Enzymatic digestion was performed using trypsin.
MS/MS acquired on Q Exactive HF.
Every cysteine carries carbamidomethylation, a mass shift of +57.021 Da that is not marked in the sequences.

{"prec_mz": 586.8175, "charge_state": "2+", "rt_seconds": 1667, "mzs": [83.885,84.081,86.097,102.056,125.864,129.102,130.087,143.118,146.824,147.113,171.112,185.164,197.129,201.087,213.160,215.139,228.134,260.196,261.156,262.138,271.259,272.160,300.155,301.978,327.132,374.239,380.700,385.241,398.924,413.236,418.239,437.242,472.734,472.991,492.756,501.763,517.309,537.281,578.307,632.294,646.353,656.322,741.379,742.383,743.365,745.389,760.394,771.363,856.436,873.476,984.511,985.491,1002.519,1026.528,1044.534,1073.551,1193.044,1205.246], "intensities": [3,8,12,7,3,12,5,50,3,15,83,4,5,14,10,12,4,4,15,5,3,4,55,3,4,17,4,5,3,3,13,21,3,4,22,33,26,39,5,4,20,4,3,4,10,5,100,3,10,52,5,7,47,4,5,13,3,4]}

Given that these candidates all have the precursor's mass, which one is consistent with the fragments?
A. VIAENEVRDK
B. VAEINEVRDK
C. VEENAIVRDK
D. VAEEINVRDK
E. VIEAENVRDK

Best fit: B
Matches among the b and y ions: 13 for A, 17 for B, 8 for C, 14 for D and 12 for E.

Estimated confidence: secure
Interpreted peaks: 760.394 y6 | 171.112 b2 | 300.155 b3 | 873.476 y7 | 143.118 a2 | 1002.519 y8 | 537.281 y9^2+ | 501.763 y8^2+ | 517.309 y4 | 492.756 y8-H2O^2+ | 437.242 y7^2+ | 646.353 y5 | 147.113 y1 | 201.087 int AE | 1073.551 y9 | 418.239 y3 | 86.097 imm(L/I) | 129.102 y1-H2O | 743.365 y6-NH3 | 84.081 imm(K-NH3) | 102.056 imm(E) | 985.491 y8-NH3 | 984.511 y8-H2O | 130.087 y1-NH3 | 578.307 prec-NH3^2+ | 385.241 a4 | 262.138 y2 | 228.134 int IN | 742.383 y6-H2O | 380.700 y6^2+ | 272.160 a3 | 656.322 b6 | 413.236 b4